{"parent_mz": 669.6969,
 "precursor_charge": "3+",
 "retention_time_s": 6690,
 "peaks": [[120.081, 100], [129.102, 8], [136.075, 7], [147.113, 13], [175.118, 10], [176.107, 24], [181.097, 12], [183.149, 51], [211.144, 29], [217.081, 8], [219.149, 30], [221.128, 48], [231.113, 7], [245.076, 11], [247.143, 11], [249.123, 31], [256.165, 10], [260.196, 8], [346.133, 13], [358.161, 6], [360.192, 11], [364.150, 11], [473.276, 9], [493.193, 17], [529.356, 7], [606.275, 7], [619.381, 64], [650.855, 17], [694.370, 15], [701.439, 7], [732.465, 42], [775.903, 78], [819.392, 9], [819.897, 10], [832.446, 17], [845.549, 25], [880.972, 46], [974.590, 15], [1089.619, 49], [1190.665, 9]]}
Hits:
1. VFPIYSPMIESVDVVRR, fairly confident
Modified residues: none | Monoisotopic mass: 2006.0659 Da | Mass error: +1.5 ppm | Intensity explained: 37% | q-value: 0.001 | Precursor neutral mass: 2006.069 Da
Peak labels: Imm-F = 120.08, y13++ = 775.90, y15++ = 880.97, a2 = 219.15, y14++ = 832.45, y11++ = 650.86, y12++ = 694.37, b2 = 247.14, y1 = 175.12, Imm-Y = 136.08, y4 = 529.36
Another precursor seems to contribute: FTDEIIPYVIK, charge 2, m/z 669.37; its peaks: y1 = 147.11, b2 = 249.12, y2 = 260.20, b3 = 364.15, b4 = 493.19, b5 = 606.28, y5 = 619.38, y6 = 732.47, y7 = 845.55, y8 = 974.59, y9 = 1089.62, y10 = 1190.67

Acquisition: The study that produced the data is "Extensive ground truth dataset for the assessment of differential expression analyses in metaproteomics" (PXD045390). Proteins were proteolysed with trypsin. Instrument: Orbitrap Exploris 480, HCD.